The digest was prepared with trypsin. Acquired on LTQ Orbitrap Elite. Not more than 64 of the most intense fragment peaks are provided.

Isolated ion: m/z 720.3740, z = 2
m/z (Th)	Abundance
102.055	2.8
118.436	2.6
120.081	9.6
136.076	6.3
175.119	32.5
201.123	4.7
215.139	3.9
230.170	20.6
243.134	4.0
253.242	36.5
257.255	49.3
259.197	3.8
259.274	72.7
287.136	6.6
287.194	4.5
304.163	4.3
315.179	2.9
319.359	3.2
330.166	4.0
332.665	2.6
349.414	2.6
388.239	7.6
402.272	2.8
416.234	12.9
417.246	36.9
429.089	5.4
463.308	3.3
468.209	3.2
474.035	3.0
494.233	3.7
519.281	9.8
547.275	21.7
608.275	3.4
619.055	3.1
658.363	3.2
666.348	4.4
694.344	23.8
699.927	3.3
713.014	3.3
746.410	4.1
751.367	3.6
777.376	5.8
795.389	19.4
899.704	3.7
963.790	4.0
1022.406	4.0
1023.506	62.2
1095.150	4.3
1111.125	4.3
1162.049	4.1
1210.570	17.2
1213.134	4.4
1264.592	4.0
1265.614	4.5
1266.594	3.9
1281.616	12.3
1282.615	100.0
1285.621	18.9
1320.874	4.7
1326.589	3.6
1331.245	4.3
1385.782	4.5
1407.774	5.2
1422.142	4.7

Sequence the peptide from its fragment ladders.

Charge 2+ and m/z 720.3740 put the neutral mass of the precursor at 1438.733 Da.

y-ion ladder, read starting at the C-terminus, from H2O plus a proton (19.018):
y1 175.119: +156.101 = R
y2 304.163: +129.044 = E
y3 417.246: +113.083 = L/I
y 746.410: +329.164 = a gap, left open
Delta (MH+ - last y): 693.33 = a gap, left open

We read the b series from the N-terminus, starting from a proton (1.007):
b1 287.194: +286.187 = G with the terminal +229.16
b2 416.234: +129.040 = E
b3 547.275: +131.041 = M
b4 694.344: +147.069 = F
b5 795.389: +101.045 = T
b7 1023.506: +228.117 = a gap (could be D + L/I, or E + V, in either order)
b9 1265.614: +242.108 = a gap (could be E + L/I, or N + Q, in either order)
Last b -> MH+ - H2O (whole peptide): 156.12 = R

What the steps support is [TMT6plex]-GEMFT[228.117 Da]LER; they leave the rest open. Any L could be I.

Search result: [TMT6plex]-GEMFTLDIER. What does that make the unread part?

228.117 = LD (calculated 228.111)
Total: 1438.733 Da calculated, 1438.733 Da from the precursor.

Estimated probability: 99%
Peak assignments: b7 (1023.506), y3 (417.246), y1 (175.119), b4 (694.344), b3 (547.275), whole tag (230.170), b5 (795.389), b2 (416.234), a3 (519.281), immonium F (120.081), a2 (388.239), y2-NH3 (287.136), b5-H2O (777.376), b1 (287.194), b9 (1265.614), a4 (666.348), y2 (304.163), y6 (746.410), internal TLD (330.166), a1 (259.197), immonium E (102.055)